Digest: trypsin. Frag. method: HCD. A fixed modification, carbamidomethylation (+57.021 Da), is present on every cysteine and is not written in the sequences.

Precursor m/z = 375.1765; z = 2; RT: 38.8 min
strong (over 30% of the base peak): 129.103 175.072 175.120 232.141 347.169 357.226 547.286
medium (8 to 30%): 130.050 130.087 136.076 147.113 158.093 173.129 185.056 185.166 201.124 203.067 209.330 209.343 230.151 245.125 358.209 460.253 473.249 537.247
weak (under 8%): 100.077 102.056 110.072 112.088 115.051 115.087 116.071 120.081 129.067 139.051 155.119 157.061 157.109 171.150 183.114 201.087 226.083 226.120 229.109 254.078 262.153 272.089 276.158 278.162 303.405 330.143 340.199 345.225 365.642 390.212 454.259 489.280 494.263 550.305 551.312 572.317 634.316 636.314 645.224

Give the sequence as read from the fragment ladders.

The precursor appears at m/z 375.1765 with charge 2+; its neutral mass is 748.338 Da.

y series | from C-terminus | start H2O + H+ (19.018):
y1 175.120: +156.102 = R
y2 232.141: +57.021 = G
y3 347.169: +115.028 = D
y4 460.253: +113.084 = L/I
y5 547.286: +87.033 = S
y6 634.316: +87.030 = S
From: last y ion; to: whole peptide (MH+); difference: 115.03 = D

The match is the peptide DSSLDGR. Its calculated mass is 748.335 Da. Caveat: nothing in these steps tells L from I.

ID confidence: 0.99
Peaks accounted for:
112.09 → imm. R-NH3
157.11 → y(1)-H2O
158.09 → y(1)-NH3
173.13 → SL-CO internal
175.07 → a(2)
175.12 → y(1)
183.11 → SL-H2O internal
185.06 → b(2)-H2O
201.12 → SL internal
203.07 → b(2)
232.14 → y(2)
272.09 → b(3)-H2O
330.14 → y(3)-NH3
347.17 → y(3)
460.25 → y(4)
547.29 → y(5)
634.32 → y(6)